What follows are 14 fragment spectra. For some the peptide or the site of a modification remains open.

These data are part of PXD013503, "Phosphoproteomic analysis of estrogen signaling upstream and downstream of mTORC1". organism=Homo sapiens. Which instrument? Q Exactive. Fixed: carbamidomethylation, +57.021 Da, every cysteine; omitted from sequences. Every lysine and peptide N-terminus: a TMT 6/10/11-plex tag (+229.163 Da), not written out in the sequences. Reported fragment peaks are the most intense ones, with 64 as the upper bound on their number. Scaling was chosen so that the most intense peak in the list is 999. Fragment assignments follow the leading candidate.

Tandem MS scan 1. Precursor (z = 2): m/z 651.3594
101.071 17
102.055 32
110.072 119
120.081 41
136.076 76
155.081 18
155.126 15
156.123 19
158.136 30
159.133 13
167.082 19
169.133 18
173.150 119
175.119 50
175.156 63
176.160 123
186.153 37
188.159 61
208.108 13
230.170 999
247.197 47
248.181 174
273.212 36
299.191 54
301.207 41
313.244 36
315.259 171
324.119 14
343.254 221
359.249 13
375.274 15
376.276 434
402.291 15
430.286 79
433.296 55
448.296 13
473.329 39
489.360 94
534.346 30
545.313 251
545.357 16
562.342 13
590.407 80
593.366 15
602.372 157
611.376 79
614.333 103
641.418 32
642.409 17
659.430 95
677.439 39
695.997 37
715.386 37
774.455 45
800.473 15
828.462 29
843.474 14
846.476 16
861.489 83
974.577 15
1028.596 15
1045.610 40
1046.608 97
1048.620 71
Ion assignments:
* 230.170 = tag ion
* 376.276 = y1
* 545.313 = b3
* 343.254 = b1
* 315.259 = a1
* 602.372 = parent-98^2+
* 614.333 = b4-98
* 659.430 = y4-98
* 489.360 = y2
* 861.489 = y6-98
* 590.407 = y3
* 430.286 = b2
* 774.455 = y5-98
* 715.386 = b5-98
* 828.462 = b6-98
* 402.291 = a2
* 359.249 = y1-17
Best hit: LSDS(ph)TLK
Chance of being right: 65%
Other possibilities: ISDS(ph)TLK [30%]
The I/L forms fit the peaks equally well.

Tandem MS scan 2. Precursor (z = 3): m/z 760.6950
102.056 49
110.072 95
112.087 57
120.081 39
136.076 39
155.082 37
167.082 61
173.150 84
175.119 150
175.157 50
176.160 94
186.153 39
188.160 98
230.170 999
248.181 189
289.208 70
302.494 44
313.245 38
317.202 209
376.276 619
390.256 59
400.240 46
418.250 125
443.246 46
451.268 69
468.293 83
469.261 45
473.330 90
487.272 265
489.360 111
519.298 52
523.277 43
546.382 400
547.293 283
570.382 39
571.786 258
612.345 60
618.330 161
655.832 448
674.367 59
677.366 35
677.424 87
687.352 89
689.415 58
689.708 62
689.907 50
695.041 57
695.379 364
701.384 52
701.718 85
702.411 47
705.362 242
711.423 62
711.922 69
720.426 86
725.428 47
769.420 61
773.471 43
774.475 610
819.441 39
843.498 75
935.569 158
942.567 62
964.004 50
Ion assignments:
* 230.170 = tag ion
* 376.276 = y1
* 774.475 = y5
* 546.382 = y3
* 547.293 = b3
* 571.786 = b9-98^2+
* 705.362 = b5
* 317.202 = b1
* 618.330 = b4
* 418.250 = b2
* 489.360 = y2
* 687.352 = b5-18
* 677.424 = y4
* 843.498 = y6-98
* 289.208 = a1
* 942.567 = y7-98
* 390.256 = a2
* 112.087 = immonium R-17
* 519.298 = a3
* 102.056 = immonium E
* 400.240 = b2-18
* 677.366 = a5
Best hit: STEASPS(ph)RDVS(ph)PMGLK
Chance of being right: 85%
Other possibilities: STEAS(ph)PSRDVS(ph)PMGLK [10%]
Same sequence; the site is what is uncertain.

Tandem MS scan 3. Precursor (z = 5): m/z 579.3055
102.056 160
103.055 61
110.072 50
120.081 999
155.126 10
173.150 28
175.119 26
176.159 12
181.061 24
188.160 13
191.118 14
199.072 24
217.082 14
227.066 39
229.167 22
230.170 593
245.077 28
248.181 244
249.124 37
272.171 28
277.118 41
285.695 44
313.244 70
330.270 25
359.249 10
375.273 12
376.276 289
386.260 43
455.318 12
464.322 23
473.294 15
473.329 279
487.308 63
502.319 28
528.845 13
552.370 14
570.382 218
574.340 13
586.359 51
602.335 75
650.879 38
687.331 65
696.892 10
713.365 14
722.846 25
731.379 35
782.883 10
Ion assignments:
* 120.081 = immonium F
* 230.170 = tag ion
* 376.276 = y1
* 473.329 = y2
* 570.382 = y3
* 102.056 = immonium E
* 602.335 = internal DEK
* 687.331 = b9^2+
* 487.308 = internal EK
* 586.359 = y6^2+
* 285.695 = y3^2+
* 277.118 = internal FE
* 227.066 = internal ED-18
* 650.879 = y7^2+
* 249.124 = internal FE-28
* 731.379 = internal EDEK
* 245.077 = internal ED
* 722.846 = b10^2+
* 464.322 = y4^2+
* 552.370 = y3-18
* 217.082 = internal ED-28
* 528.845 = y5^2+
* 455.318 = y2-18
* 359.249 = y1-17
Best hit: ARREEEEEDAFEDEKPPK isolated at M+1
Chance of being right: 99%
Other possibilities: none

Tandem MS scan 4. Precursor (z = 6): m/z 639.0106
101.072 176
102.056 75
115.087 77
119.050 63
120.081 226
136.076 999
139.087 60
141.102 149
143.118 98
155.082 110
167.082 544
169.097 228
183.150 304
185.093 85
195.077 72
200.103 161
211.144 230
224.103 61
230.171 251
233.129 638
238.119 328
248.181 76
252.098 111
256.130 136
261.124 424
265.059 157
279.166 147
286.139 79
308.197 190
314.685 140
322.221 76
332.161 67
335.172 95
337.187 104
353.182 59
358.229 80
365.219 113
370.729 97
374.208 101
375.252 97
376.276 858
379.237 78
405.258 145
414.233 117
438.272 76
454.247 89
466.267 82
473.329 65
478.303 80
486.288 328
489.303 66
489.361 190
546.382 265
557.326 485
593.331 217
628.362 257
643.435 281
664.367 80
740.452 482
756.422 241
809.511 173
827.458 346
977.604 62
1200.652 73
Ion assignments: none
Best hit: not identified

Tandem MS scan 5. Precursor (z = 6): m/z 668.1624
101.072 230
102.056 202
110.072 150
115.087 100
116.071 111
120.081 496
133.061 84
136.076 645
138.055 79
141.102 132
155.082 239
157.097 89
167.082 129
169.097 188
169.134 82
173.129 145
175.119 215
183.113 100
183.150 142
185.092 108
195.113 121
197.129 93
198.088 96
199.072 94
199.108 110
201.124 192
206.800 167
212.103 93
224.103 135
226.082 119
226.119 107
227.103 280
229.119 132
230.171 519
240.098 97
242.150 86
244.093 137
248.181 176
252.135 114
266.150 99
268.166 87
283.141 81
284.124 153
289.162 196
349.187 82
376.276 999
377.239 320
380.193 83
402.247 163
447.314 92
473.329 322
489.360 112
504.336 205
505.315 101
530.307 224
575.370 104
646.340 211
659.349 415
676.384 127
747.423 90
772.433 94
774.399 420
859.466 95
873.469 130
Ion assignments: none
Best hit: unassigned

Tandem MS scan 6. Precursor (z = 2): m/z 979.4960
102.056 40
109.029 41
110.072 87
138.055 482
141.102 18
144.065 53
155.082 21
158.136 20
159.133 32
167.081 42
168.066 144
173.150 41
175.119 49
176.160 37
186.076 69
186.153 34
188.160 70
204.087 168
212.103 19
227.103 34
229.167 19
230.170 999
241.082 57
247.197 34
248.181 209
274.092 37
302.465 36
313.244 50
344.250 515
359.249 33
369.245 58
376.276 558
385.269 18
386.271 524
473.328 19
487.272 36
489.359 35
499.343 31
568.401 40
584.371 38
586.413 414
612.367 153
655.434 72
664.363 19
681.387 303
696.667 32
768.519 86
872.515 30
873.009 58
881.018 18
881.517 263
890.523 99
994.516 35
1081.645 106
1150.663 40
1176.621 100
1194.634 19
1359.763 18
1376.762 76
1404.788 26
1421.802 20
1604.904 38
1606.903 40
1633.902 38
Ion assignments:
* 230.170 = tag ion
* 376.276 = y1
* 386.271 = b1
* 586.413 = y3
* 681.387 = b4-98
* 612.367 = b3
* 1081.645 = y8-98
* 768.519 = y5-98
* 655.434 = y4-98
* 102.056 = immonium E
* 568.401 = y3-18
* 584.371 = a3
* 489.359 = y2
* 994.516 = b7-98
* 359.249 = y1-17
Best hit: RPES(ph)PSEIS(ph)PIK
Chance of being right: 98%
Other possibilities: none

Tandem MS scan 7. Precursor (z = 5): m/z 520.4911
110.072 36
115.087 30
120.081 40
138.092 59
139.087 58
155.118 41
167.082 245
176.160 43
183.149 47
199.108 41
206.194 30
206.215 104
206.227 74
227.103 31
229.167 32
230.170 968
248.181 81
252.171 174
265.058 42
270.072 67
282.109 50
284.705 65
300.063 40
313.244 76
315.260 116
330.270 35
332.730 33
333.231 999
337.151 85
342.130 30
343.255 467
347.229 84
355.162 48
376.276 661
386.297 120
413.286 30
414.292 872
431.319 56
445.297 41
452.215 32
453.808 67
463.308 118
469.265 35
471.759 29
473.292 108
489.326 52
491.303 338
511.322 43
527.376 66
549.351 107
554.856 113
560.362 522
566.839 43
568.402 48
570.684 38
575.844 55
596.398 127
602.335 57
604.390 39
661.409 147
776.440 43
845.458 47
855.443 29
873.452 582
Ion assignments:
* 230.170 = tag ion
* 414.292 = b2
* 376.276 = y1
* 560.362 = y3
* 343.255 = b1
* 596.398 = b4-98
* 386.297 = a2
* 463.308 = y2
* 315.260 = a1
* 554.856 = y8-98^2+
* 527.376 = b3
* 602.335 = internal EDK
* 568.402 = internal KPI
* 445.297 = y2-18
* 342.130 = internal PED
Best hit: LALS(ph)PEDKPIRLS(ph)PSK
Chance of being right: 99%
Other possibilities: none

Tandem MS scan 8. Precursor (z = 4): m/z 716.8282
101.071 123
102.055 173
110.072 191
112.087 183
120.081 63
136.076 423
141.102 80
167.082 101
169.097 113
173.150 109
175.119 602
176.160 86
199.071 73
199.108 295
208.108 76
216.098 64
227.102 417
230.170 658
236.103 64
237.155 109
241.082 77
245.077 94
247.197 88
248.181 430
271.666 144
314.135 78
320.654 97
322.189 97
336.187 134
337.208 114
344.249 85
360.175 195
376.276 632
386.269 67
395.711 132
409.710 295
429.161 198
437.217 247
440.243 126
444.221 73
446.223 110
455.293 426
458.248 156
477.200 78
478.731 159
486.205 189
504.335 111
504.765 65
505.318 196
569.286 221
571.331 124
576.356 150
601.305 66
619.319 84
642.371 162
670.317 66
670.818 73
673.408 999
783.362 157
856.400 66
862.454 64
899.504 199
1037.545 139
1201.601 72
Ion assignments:
* 230.170 = tag ion
* 175.119 = y1
* 455.293 = b2-18
* 136.076 = immonium Y
* 437.217 = b6-98^2+
* 569.286 = y10^2+
* 429.161 = internal PESD
* 486.205 = b6^2+
* 112.087 = immonium R-17
* 102.055 = immonium E
* 642.371 = y6-17
* 783.362 = y14^2+
* 458.248 = y4-17
* 271.666 = b3-98^2+
* 336.187 = b4-98^2+
* 440.243 = y8^2+
* 571.331 = y5-17
* 101.071 = immonium Q
* 237.155 = b2^2+
* 320.654 = b3^2+
* 477.200 = b6-18^2+
* 314.135 = internal PES
* 670.818 = y12^2+ isotope
* 1201.601 = b9-98
* 670.317 = y12^2+
* 601.305 = b9-98^2+
* 504.765 = y9^2+
* 862.454 = y8-17
Best hit: SRS(ph)ESDLSQPESDEEGYALSGRR
Chance of being right: 70%
Other possibilities: S(ph)RSESDLSQPESDEEGYALSGRR [30%]
Same sequence; the site is what is uncertain.

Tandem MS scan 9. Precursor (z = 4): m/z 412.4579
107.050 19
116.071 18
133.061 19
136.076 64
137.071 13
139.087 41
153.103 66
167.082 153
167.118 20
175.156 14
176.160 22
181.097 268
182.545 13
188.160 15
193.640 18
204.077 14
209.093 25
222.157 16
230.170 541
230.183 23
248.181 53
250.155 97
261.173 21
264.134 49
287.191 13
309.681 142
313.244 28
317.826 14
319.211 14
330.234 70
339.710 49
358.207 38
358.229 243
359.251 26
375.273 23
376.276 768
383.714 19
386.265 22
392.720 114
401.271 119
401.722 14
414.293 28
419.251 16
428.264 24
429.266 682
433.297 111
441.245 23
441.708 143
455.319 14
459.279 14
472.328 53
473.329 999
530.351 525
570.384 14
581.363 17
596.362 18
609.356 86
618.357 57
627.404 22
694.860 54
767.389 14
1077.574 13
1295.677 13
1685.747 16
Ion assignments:
* 376.276 = y1
* 230.170 = tag ion
* 530.351 = y3
* 433.297 = y2
* 250.155 = b2-18^2+
* 359.251 = y1-17
* 193.640 = b1^2+
Best hit: RMSCS(ph)WPGK
Chance of being right: 55%
Other possibilities: RMS(ph)CSWPGK [30%]
Same sequence; the site is what is uncertain.

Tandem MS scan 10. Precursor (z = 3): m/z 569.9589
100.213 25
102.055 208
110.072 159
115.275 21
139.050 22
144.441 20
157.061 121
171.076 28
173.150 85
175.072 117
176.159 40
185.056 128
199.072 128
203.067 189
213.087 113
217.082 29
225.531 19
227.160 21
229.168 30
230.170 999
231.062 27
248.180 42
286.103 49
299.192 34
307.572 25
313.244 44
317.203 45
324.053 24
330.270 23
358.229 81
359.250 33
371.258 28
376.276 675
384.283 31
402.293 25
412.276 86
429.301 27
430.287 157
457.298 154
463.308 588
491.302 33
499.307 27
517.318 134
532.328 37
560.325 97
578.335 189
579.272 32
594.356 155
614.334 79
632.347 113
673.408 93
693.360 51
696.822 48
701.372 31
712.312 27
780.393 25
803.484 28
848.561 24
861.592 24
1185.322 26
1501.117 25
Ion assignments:
* 230.170 = tag ion
* 376.276 = y1
* 463.308 = y2
* 578.335 = y3
* 560.325 = y3-18
* 693.360 = y4
* 317.203 = b1
* 532.328 = internal SKS
* 359.250 = y1-17
* 780.393 = y5
Best hit: SS(ph)SKSDDSK
Chance of being right: 50%
Other possibilities: SSS(ph)KSDDSK [30%]; S(ph)SSKSDDSK [5%]
Same sequence; the site is what is uncertain.

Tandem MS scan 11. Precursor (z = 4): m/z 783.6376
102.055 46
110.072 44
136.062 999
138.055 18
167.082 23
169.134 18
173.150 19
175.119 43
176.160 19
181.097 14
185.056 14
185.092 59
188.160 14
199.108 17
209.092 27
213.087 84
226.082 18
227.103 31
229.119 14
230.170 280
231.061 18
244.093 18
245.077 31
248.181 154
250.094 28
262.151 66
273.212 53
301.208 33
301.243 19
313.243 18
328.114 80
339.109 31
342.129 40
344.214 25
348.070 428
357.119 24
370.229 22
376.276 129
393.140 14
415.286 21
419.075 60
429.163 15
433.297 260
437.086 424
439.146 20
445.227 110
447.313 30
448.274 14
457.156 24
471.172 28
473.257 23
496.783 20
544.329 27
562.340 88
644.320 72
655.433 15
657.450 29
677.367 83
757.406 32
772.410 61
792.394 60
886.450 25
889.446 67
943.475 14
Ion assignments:
* 230.170 = tag ion
* 433.297 = y2
* 376.276 = y1
* 445.227 = y6^2+
* 562.340 = y3
* 677.367 = y4
* 328.114 = internal PDD
* 644.320 = b4
* 889.446 = y6
* 772.410 = b10^2+
* 792.394 = y5
* 102.055 = immonium E
* 342.129 = internal PED
* 757.406 = b5
* 471.172 = internal PEDE
* 544.329 = y3-18
* 344.214 = b1
* 886.450 = b6
* 457.156 = internal EPDD
* 473.257 = b2
* 415.286 = y2-18
Best hit: NEGNLENEGKPEDEVEPDDEGK isolated at M+1
Chance of being right: 99%
Other possibilities: none

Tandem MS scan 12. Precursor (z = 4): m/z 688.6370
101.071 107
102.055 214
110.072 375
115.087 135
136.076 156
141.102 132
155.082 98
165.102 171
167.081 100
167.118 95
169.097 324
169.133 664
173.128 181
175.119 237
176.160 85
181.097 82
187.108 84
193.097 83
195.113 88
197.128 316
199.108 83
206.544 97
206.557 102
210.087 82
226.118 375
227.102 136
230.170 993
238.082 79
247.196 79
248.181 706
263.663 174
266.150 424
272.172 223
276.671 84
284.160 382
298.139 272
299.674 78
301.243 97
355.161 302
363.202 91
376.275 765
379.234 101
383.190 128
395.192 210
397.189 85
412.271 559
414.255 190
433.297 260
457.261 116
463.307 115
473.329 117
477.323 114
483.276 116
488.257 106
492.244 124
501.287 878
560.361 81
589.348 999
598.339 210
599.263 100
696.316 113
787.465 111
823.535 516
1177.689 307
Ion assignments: none
Best hit: no reliable match

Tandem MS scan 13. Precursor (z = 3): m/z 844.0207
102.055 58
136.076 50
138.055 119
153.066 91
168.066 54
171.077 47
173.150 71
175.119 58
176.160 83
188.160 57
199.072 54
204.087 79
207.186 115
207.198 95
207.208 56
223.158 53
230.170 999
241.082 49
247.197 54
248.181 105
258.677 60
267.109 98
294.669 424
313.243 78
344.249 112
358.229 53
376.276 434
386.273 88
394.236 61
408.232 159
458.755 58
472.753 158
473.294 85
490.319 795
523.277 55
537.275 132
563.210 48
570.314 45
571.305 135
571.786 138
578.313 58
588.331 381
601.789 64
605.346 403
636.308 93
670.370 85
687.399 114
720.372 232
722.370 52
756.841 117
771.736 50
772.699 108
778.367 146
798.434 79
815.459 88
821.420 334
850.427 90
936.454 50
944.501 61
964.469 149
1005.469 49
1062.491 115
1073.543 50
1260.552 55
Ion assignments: none
Best hit: unidentified

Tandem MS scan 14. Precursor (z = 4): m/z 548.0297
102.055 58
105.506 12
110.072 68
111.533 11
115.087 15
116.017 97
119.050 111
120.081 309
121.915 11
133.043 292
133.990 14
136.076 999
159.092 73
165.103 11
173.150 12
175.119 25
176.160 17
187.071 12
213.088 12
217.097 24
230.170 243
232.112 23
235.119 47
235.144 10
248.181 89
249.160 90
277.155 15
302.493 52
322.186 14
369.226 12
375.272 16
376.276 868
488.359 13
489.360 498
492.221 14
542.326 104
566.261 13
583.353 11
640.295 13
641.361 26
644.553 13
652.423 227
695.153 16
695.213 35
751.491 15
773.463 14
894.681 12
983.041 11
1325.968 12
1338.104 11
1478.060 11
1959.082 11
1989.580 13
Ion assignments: none
Best hit: not identified